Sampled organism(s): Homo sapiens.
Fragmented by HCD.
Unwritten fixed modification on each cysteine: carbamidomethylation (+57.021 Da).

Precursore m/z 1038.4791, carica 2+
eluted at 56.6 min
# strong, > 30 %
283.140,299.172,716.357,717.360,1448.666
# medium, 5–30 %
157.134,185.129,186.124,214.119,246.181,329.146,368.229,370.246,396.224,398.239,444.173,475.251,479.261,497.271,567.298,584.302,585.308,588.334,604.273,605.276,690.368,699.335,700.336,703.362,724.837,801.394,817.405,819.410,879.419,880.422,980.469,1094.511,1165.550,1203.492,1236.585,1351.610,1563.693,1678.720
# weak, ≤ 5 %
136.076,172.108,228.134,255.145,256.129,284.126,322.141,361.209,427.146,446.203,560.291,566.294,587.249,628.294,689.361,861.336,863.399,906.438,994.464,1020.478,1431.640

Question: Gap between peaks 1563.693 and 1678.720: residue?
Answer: With a residue mass of 115.027, aspartate (D) matches the gap of 115.027.

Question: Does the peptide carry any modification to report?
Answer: No reportable modification.

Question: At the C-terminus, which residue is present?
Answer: Lysine (K)

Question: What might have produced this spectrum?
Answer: AINVDDPDAANYNDINDVK [confident, 99%]

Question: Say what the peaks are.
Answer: {"y13": 1448.666, "b3": 299.172, "y15": 1678.720, "y10": 1165.550, "a2": 157.134, "y9": 1094.511, "y14": 1563.693, "b2": 185.129, "y11": 1236.585, "y4": 475.251, "y7": 817.405, "y8": 980.469, "internal NVDD": 444.173, "internal NVD": 329.146, "y5": 588.334, "a4": 370.246, "b4": 398.239, "y6": 703.362, "y12": 1351.610, "y13++": 724.837, "y2": 246.181, "y13-NH3": 1431.640, "imm. Y": 136.076, "y3": 361.209, "internal PDA": 284.126, "b6": 628.294}

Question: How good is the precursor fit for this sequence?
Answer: -0.3 ppm, based on a calculated m/z of 1038.4794.

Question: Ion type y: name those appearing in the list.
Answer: y2, y3, y4, y5, y6, y7, y8, y9, y10, y11, y12, y13, y14 and y15.

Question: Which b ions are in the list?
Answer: b2, b3, b4 and b6.